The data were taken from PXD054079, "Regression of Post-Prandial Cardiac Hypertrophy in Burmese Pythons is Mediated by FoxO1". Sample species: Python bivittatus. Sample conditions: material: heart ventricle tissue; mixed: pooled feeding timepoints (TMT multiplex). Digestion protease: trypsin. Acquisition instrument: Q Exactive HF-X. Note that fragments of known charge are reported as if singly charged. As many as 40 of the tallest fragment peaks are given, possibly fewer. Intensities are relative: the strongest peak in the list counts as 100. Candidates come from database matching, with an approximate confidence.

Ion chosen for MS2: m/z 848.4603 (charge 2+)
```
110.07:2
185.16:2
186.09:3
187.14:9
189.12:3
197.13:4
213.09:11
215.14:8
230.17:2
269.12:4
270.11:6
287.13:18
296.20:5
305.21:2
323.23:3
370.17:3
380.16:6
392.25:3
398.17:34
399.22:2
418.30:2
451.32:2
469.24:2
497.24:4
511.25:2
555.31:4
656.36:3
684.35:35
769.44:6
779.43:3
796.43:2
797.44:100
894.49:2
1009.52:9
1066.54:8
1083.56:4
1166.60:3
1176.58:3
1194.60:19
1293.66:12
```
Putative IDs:
1. (+304.21)-SYELPDGQVITIG (confidence 99%)
Monoisotopic mass: 1694.9052 Da
Bond coverage: 10 of 12
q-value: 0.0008
Neutral mass: 1694.906 Da
Residues the ladder does not order: I10-T11, I12-G13
Assignments: 186.09 -> GQ internal, 187.14 -> IT-CO internal, 189.12 -> y2, 197.13 -> IT-H2O internal, 213.09 -> PD internal, 215.14 -> IT internal, 270.11 -> PDG internal, 305.21 -> intact tag, 392.25 -> b1, 398.17 -> PDGQ internal, 497.24 -> PDGQV internal, 555.31 -> b2, 656.36 -> a3, 684.35 -> b3, 769.44 -> a4, 779.43 -> b4-H2O, 797.44 -> b4, 894.49 -> b5, 1009.52 -> b6, 1066.54 -> b7, 1166.60 -> a8, 1176.58 -> b8-H2O, 1194.60 -> b8, 1293.66 -> b9